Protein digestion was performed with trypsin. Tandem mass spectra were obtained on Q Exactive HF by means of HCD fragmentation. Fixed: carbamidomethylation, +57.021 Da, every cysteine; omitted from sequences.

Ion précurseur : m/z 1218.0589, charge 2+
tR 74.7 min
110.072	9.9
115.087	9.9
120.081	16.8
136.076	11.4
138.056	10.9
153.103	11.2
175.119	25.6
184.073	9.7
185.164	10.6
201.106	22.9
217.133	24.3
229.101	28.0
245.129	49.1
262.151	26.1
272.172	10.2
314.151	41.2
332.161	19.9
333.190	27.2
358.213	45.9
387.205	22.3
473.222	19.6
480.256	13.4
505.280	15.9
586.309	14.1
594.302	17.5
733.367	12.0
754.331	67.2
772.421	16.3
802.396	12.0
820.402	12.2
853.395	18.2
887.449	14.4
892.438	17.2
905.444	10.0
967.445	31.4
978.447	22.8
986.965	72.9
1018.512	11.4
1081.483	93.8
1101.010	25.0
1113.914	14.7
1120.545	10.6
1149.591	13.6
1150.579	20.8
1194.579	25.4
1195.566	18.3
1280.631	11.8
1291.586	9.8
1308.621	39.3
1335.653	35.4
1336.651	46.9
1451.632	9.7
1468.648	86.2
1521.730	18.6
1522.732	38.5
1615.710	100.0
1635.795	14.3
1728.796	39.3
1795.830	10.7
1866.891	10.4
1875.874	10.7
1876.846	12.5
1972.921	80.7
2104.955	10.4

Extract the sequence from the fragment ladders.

The precursor has m/z 1218.0589 and charge 2+, which gives a neutral mass of 2434.103 Da.

y ladder, read from the C-terminal end, beginning with water plus a proton (19.018):
y1 175.119: +156.101 = R
y2 262.151: +87.032 = S
y3 333.190: +71.039 = A
y4 480.256: +147.066 = F
y5 594.302: +114.046 = N
y6 754.331: +160.029 = C(+57.02)
y7 853.395: +99.064 = V
y8 967.445: +114.050 = N
y9 1081.483: +114.038 = N
y10 1194.579: +113.096 = L/I
y11 1308.621: +114.042 = N
y13 1615.710: +307.089 = perhaps C(+57.02) + F (order unknown)
y14 1728.796: +113.086 = L/I
y15 1875.874: +147.078 = F
y16 1972.921: +97.047 = P
How far from the last y ion to MH+? 462.19 = an unread stretch

b series from the N-terminal end, starting value H+ (1.007):
b(n) 332.161: +331.154 = an unread stretch
b(n) 820.402: +488.241 = an unread stretch

Across the two ladders, b 332.161 to the complement of y 1972.921: 131.04 = M

Together the steps give <gap 331.154>MPFL<gap 307.089>NLNNVCNFASR, with each open stretch written as its mass. L stands for leucine or isoleucine, which have the same mass.

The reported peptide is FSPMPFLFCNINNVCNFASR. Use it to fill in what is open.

FSP weighs 331.153, for the gap of 331.154.
FC[+57.0215] weighs 307.099, for the gap of 307.089.
Peptide mass: 2434.102 Da (calculated).

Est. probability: 99%
Fragment ions: y1 175.119 | y2 262.151 | y3 333.190 | y4 480.256 | y5 594.302 | y6 754.331 | y7 853.395 | y8 967.445 | y9 1081.483 | y10 1194.579 | y11 1308.621 | y13 1615.710 | y14 1728.796 | y15 1875.874 | y16 1972.921 | y16++ 986.965 | y18++ 1101.010 | b3 332.161 | b7 820.402 | y2-NH3 245.129 | y11-NH3 1291.586 | y16-NH3++ 978.447 | b3-H2O 314.151 | b7-H2O 802.396 | internal-PM-CO 201.106 | internal-PM 229.101 | internal-PFL 358.213 | internal-PMPF 473.222 | internal-PFLF 505.280 | internal-PMPFL 586.309 | imm. F 120.081